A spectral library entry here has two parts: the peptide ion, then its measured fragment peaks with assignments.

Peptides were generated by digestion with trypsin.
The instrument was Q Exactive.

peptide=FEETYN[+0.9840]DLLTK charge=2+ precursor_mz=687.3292
101.071 5
102.056 10 immonium E
110.072 10
120.081 100 immonium F
129.103 15 y1-H2O
130.065 3
130.087 7 y1-NH3
136.076 24 immonium Y
143.118 3
147.076 4
147.113 13 y1
155.081 4
158.093 5
159.077 4
159.092 11
167.082 3
169.098 4
169.134 4
171.113 4
173.129 4
175.119 15
183.113 3
183.150 8
185.092 10
185.128 4
185.165 5
186.091 10
187.108 3
187.144 3 int(LT-CO)
195.077 3
197.129 4 int(LT-H2O)
199.181 6 int(LL-CO)
201.088 3
201.123 6 int(DL-CO)
211.144 3
212.104 3
213.087 12
213.160 5
215.139 8 int(LT)
218.114 4
218.469 4
227.176 6 int(LL)
228.134 3
229.117 3 int(DL)
230.151 3 y2-H2O
231.094 4
237.122 3
240.135 3
241.083 3 int(EE-H2O)
242.151 4
243.134 4
244.131 4
244.162 3
248.161 15 y2
249.124 68 a2
249.159 4
256.130 5
259.091 4 int(EE)
272.125 10
277.119 42 b2
277.154 4
284.198 4
316.163 4
328.114 6
328.187 3
342.131 4
344.146 6 int(N[+0.9840]DL)
356.220 6
361.245 9 y3
394.124 4 int(YN[+0.9840]D)
406.159 6 b3
457.231 4 int(N[+0.9840]DLL)
474.330 11 y4
489.198 3 b4-H2O
501.327 3
507.207 4 b4
540.268 3 y9-H2O++
560.315 14
589.359 12 y5
601.203 4
606.208 3
670.416 4
673.404 11
704.384 26 y6
717.391 4
772.469 7
788.429 4
867.447 14 y7
889.476 7
917.422 4
958.537 7
968.495 12 y8
990.523 10
1004.447 8
1045.566 7
1079.524 4 y9-H2O
1097.536 14 y9
1103.615 4
1117.546 3
1160.590 3
Conf.: confident, 99%